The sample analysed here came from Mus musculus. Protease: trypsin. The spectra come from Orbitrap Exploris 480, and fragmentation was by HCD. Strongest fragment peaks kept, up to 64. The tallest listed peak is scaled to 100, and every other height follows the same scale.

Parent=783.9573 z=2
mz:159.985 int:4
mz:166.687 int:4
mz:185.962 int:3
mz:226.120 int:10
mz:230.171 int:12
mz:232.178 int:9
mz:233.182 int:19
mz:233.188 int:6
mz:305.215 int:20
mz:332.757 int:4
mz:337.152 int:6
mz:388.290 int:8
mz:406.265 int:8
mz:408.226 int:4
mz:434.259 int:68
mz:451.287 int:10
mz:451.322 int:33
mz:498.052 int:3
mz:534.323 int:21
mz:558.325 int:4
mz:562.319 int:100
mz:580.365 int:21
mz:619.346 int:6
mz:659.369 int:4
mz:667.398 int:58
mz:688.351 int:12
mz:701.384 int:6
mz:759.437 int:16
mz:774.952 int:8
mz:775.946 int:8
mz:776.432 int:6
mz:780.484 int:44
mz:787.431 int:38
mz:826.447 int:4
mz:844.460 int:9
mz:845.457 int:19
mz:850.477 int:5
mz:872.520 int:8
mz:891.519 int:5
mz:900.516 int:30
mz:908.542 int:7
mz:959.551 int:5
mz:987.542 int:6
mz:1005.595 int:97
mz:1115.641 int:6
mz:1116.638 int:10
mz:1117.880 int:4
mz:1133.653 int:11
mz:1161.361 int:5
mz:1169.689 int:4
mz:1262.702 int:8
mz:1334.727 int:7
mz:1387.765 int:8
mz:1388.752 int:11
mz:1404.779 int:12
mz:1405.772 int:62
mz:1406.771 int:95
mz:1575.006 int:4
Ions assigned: internal-QP 226.120, tag ion 305.215, a1 406.265, b1 434.259, y1 451.322, a2 534.323, y7-H2O++ 558.325, b2 562.319, y2 580.365, b3 659.369, y3 667.398, a4 759.437, prec-H2O++ 774.952, y4 780.484, b4 787.431, a5 872.520, y5-NH3 891.519, b5 900.516, y5 908.542, a6 959.551, b6 987.542, y6 1005.595, y7-H2O 1115.641, y7-NH3 1116.638, y7 1133.653
Hits:
1. (tmtpro)-EQPQLSEK(tmtpro) (99%)
Formula: C56[13C]14H117N13[15N]4O22; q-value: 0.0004; Organism: Mus musculus; Precursor neutral mass: 1565.900 Da; Residues the ladder does not order: none